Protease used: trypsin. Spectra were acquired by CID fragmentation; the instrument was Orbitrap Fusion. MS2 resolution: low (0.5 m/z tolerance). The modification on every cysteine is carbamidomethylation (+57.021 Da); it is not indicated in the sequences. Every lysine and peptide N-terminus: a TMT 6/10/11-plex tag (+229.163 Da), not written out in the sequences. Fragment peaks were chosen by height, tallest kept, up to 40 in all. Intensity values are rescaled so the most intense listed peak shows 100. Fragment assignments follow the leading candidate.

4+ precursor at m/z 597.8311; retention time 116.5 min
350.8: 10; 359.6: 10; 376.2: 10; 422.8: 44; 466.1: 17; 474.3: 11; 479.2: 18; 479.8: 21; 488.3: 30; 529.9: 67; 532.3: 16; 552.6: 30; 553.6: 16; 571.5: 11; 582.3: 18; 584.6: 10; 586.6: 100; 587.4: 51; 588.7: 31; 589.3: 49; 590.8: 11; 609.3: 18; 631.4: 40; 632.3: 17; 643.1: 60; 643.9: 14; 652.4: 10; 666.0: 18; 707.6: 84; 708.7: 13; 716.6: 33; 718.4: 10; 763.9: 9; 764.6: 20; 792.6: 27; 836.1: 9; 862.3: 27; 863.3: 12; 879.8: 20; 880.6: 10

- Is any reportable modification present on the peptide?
  No modifications to list.

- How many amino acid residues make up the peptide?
  Length: 20 residues.

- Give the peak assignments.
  [(422.8, "y7²⁺"), (529.9, "y9²⁺"), (532.3, "b3"), (586.6, "y10²⁺"), (609.3, "b10²⁺"), (631.4, "b4"), (632.3, "b4 M+1"), (643.1, "y11²⁺"), (666.0, "b11²⁺"), (707.6, "y12²⁺"), (716.6, "b12²⁺"), (718.4, "b5"), (763.9, "y13²⁺ or b13-H2O²⁺"), (792.6, "y14²⁺"), (836.1, "y15²⁺"), (879.8, "y16²⁺")]

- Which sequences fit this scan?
  NMGVSSGLELITLPHGHQLR
Chance of being right: 99%
Next best: none in contention